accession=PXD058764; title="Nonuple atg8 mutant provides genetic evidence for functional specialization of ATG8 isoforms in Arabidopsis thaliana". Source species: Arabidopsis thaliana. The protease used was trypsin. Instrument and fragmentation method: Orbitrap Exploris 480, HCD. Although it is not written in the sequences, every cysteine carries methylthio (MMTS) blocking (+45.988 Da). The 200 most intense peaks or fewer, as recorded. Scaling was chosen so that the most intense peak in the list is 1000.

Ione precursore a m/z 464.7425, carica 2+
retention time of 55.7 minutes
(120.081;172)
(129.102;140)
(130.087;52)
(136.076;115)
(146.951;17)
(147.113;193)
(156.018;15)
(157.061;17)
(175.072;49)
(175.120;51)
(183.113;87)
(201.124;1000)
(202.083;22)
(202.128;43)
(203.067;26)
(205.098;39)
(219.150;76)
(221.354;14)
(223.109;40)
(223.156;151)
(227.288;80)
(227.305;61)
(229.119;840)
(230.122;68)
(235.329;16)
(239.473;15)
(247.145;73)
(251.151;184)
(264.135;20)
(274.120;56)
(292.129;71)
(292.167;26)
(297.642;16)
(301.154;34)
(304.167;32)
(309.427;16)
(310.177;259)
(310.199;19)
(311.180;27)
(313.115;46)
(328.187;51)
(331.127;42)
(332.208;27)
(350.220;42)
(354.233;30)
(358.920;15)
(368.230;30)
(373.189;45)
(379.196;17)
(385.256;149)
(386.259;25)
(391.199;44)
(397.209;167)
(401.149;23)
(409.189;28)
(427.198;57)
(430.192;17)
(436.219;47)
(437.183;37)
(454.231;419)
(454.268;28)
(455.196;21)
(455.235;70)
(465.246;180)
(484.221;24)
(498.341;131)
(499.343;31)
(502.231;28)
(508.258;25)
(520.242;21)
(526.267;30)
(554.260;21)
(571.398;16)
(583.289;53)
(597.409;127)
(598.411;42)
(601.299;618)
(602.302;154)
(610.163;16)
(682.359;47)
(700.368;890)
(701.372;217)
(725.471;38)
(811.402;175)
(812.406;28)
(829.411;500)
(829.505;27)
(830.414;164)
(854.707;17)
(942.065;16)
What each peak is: 120.08 imm. F | 129.10 y1-H2O | 130.09 y1-NH3 | 136.08 imm. Y | 147.11 y1 | 201.12 a2 | 202.13 a2 M+1 | 205.10 internal FG | 219.15 internal VF-CO | 229.12 b2 | 230.12 b2 M+1 | 247.15 internal VF | 274.12 internal FGS-H2O | 292.13 internal FGS | 292.17 y2-H2O | 301.15 y5²⁺ | 304.17 internal VFG | 310.18 y2 | 311.18 y2 M+1 | 328.19 b3 | 379.20 y3-H2O | 391.20 internal VFGS | 397.21 y3 | 436.22 y4-H2O | 454.23 y4 | 455.20 internal FGSY | 455.24 y4 M+1 | 583.29 y5-H2O | 601.30 y5 | 602.30 y5 M+1 | 682.36 y6-H2O | 700.37 y6 | 701.37 y6 M+1 | 811.40 y7-H2O | 812.41 y7-H2O M+1 | 829.41 y7 | 830.41 y7 M+1
Plausible peptides:
- VEVFGSYK (very strong)
Modified residues: none | Molecular formula: C44H65N9O13 | Monoisotopic mass: 927.4702 Da | Mass error: +0.3 ppm | Precursor neutral mass: 927.470 Da